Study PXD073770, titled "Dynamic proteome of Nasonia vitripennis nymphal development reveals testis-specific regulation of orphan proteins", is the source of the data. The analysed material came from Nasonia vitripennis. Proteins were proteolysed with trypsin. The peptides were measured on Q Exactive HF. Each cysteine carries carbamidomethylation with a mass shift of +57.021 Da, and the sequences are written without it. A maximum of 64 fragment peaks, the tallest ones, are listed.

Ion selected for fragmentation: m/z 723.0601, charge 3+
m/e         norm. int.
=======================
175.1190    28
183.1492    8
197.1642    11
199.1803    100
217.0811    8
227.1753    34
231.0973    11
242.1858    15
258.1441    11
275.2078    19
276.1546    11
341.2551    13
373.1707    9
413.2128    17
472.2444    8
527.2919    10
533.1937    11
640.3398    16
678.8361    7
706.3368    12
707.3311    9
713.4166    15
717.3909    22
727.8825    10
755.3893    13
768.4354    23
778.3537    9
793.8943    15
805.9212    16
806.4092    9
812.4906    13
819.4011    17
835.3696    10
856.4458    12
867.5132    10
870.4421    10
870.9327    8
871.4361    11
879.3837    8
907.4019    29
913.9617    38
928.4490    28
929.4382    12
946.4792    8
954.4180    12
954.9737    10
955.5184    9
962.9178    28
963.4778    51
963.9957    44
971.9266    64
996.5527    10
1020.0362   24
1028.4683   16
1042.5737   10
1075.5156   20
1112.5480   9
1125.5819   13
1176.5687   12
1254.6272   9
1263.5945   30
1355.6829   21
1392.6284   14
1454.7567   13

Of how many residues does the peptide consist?
The peptide has 19 residues.

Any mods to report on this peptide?
Modifications to report: none.

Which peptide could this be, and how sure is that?
KLVSEGVVTEEEVKQVHEK
Estimated confidence: 0.99

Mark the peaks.
b2 242.1858; y2-18 258.1441; y2 276.1546; b3 341.2551; internal-VSEG 373.1707; y3 413.2128; y5 640.3398; b7 713.4166; prec-17^3+ 717.3909; y12^2+ 727.8825; y6 768.4354; y14^2+ 805.9212; b8 812.4906; y7 867.5132; y15^2+ 870.4421; y16^2+ 913.9617; y17-17^2+ 954.9737; y8 996.5527; y18^2+ 1020.0362; b10 1042.5737; y9 1125.5819; y10 1254.6272; y11 1355.6829; y12 1454.7567
Another precursor seems to contribute: IIEGSNYESTFGTNEHDKK (3+), giving b2 227.1753; y2 275.2078; y4 527.2919; y8 928.4490; y9 1075.5156; y10 1176.5687; y11 1263.5945; y12 1392.6284